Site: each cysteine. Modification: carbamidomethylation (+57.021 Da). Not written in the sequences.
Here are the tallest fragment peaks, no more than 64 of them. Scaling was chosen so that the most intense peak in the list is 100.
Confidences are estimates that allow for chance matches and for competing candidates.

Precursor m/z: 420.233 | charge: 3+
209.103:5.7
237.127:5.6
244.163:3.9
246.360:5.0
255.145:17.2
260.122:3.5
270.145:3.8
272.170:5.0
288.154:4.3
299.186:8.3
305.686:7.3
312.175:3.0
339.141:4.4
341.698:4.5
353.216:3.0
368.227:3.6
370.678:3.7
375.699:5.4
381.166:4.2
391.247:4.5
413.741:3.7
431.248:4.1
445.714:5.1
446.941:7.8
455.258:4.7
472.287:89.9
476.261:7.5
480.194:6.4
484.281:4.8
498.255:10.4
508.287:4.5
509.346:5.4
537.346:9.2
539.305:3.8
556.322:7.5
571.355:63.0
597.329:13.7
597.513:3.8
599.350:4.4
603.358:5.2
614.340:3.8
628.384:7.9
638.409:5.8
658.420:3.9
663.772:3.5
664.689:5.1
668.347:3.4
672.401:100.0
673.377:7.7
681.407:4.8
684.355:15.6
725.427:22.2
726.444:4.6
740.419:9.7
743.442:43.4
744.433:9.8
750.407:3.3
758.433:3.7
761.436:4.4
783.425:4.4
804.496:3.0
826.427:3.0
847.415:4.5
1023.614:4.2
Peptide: HAGPIVSVWHR (strong)
PTMs: none
Molecular formula: C58H87N19O13
Explained intensity: 10%
Cleavages seen: 6 of 10
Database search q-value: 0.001
Protein: Regulation of nuclear pre-mRNA domain-containing protein 1B (Rprd1b, Q9CSU0)
Residues: 36-46
Residues the ladder does not order: H1-A2, G3-I5, H10-R11
Fragment matches: 312.18 (y2), 498.26 (y3), 597.33 (y4), 684.36 (y5), 783.43 (y6), 209.10 (b2), 476.26 (b5), 761.44 (b8)

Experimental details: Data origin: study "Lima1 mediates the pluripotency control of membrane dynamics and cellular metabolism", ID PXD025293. Species of origin: Mus musculus. The sample: treatment: proximity-dependent biotinylation of Lima1 interactors; extract: anti-biotin antibody enrichment of biotinylated peptides. The proteins had been digested by trypsin. The instrument in this experiment was timsTOF Pro. Charge deconvolution was applied to those fragments whose charge was readable.